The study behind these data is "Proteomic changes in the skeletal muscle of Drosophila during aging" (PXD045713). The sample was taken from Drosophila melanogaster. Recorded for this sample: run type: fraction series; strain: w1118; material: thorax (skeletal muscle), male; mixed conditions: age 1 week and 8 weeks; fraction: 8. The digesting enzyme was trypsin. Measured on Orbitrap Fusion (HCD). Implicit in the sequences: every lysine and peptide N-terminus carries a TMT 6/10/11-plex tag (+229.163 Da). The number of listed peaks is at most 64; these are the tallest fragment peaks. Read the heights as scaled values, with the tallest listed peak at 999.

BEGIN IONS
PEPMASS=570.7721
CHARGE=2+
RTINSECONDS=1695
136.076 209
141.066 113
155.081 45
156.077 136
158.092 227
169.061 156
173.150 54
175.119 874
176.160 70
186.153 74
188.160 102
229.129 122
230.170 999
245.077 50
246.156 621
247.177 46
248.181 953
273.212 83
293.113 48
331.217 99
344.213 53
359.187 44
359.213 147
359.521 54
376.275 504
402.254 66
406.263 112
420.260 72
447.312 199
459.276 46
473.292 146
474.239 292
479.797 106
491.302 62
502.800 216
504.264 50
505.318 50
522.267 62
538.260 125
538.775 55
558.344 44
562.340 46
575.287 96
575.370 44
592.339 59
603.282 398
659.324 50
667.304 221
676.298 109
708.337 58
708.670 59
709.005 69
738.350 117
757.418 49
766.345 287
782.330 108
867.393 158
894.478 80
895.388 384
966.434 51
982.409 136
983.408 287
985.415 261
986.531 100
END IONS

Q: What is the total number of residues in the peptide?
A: The peptide has 7 residues.

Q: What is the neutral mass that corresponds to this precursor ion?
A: Subtract 1.00728 from the m/z and multiply the result by 2: 1139.530 Da.

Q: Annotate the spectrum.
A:
- y1, 175.119
- y2, 246.156
- y4, 538.260
- y5, 667.304
- y6, 782.330
- b1, 359.213
- b2, 474.239
- b3, 603.282
- b4, 766.345
- b5, 895.388
- y1-NH3, 158.092
- y2-NH3, 229.129
- a1, 331.217
- a3, 575.287
- a4, 738.350
- a5, 867.393
- Y immonium, 136.076
- whole tag, 230.170

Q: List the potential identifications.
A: EDEYEAR
Estimated confidence: secure